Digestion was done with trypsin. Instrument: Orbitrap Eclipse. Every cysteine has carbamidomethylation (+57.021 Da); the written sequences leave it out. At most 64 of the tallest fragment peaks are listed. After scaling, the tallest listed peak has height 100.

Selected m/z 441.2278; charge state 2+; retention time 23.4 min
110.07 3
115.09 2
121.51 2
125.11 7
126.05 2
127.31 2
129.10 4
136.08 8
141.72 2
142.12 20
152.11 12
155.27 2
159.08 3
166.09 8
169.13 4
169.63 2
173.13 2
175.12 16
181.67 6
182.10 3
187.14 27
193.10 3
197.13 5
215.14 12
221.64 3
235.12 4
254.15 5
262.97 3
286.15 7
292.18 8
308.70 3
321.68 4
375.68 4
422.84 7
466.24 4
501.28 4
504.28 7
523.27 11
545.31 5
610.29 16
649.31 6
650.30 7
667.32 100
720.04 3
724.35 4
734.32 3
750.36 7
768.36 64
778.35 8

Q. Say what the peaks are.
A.
m/z 136.08: imm(Y)
m/z 159.08: internal TG
m/z 175.12: y1
m/z 187.14: a2
m/z 197.13: b2-H2O
m/z 215.14: b2
m/z 254.15: b3-H2O
m/z 286.15: y2-NH3
m/z 375.68: y7-H2O(2+)
m/z 466.24: y3
m/z 523.27: y4
m/z 610.29: y5
m/z 649.31: y6-H2O
m/z 650.30: y6-NH3
m/z 667.32: y6
m/z 750.36: y7-H2O
m/z 768.36: y7

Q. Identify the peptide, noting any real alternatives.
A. LTGSGYQR
How sure: 0.99

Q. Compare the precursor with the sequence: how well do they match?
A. The mass error is +0.9 ppm, as the calculated m/z is 441.2274.

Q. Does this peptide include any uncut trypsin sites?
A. No site was missed.

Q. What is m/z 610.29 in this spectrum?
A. m/z 610.29 is labelled y5, which refers to the last 5 residues (SGYQR), charge 1+.